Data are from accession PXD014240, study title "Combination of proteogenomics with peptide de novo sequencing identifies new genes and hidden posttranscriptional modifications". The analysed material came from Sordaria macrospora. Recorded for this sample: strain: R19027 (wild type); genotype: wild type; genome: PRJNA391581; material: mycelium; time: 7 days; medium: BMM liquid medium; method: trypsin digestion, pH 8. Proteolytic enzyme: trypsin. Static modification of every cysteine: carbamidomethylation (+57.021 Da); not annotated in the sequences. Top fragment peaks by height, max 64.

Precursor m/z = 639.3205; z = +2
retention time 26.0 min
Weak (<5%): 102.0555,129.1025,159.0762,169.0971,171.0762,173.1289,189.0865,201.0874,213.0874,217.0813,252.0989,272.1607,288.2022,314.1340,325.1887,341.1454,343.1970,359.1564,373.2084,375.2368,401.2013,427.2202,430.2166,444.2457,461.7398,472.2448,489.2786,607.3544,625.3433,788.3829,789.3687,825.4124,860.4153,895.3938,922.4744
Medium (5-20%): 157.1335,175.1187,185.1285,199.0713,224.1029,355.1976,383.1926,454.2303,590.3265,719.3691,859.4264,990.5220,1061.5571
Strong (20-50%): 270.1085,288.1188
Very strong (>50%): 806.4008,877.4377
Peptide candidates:
#1 ESALASETNSLR, probability 0.99
PTMs: none; Elemental formula: C51H88N16O22; Calculated monoisotopic mass: 1276.6259 Da; Precursor mass error: +0.4 ppm; Matched intensity: 87%; Cleavages seen: 10 of 11; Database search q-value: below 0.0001; Precursor neutral mass: 1276.626 Da
Assigned peaks: 102.06 -> a1 | 157.13 -> int AL-CO | 159.08 -> int SA | 175.12 -> y1 | 185.13 -> int AL | 189.09 -> a2 | 199.07 -> b2-H2O | 217.08 -> b2 | 270.11 -> b3-H2O | 272.16 -> int SAL | 288.12 -> b3 | 288.20 -> y2 | 343.20 -> int SALA | 373.21 -> a4 | 375.24 -> y3 | 383.19 -> b4-H2O | 401.20 -> b4 | 430.22 -> y8-H2O++ | 444.25 -> a5 | 454.23 -> b5-H2O | 472.24 -> b5 | 489.28 -> y4 | 590.33 -> y5 | 719.37 -> y6 | 788.38 -> y7-H2O | 789.37 -> b8 | 806.40 -> y7 | 859.43 -> y8-H2O | 860.42 -> y8-NH3 | 877.44 -> y8 | 990.52 -> y9 | 1061.56 -> y10